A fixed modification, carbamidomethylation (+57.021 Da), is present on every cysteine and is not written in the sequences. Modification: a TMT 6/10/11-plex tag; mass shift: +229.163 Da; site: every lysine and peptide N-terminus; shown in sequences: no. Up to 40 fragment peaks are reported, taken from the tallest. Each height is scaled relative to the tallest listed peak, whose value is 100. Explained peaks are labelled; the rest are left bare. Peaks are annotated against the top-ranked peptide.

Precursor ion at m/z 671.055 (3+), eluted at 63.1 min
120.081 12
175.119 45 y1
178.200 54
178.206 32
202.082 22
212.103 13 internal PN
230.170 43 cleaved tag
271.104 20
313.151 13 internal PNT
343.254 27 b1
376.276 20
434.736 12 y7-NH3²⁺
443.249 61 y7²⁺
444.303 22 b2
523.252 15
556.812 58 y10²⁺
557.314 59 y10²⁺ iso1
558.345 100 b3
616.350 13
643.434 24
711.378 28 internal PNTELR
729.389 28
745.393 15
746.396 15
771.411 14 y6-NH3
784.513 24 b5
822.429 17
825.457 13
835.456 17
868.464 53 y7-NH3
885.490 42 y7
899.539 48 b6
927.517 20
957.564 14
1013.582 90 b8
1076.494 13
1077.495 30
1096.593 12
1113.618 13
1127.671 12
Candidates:
1) LTNILDGGIPNTELRR (99%)
Modified residues: only the fixed ones; Chemical formula: C84[13C]4H152N25[15N]O27; Monoisotopic mass: 2010.1425 Da; Matched intensity: 63%; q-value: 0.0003; From protein: Peroxisomal acyl-coenzyme A oxidase 2 (Acox2, Q9QXD1); Protein positions: 36-51; Observed mass: 2010.143 Da; Order taken from the database: P10-R15

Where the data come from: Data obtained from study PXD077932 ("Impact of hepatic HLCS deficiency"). Taxon: Mus musculus. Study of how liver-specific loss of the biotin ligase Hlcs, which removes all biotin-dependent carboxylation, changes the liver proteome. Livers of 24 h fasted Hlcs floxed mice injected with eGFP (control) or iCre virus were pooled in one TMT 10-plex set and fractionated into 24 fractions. Sample conditions: run type: fraction series; material: liver; genotype: Hlcs floxed; time: 24 h fasted; tmt mix: eGFP-injected control and iCre-injected Hlcs liver knockout; fraction: 10. Proteolysis: trypsin. Instrument used: Orbitrap Fusion Lumos. Fragmentation used: HCD.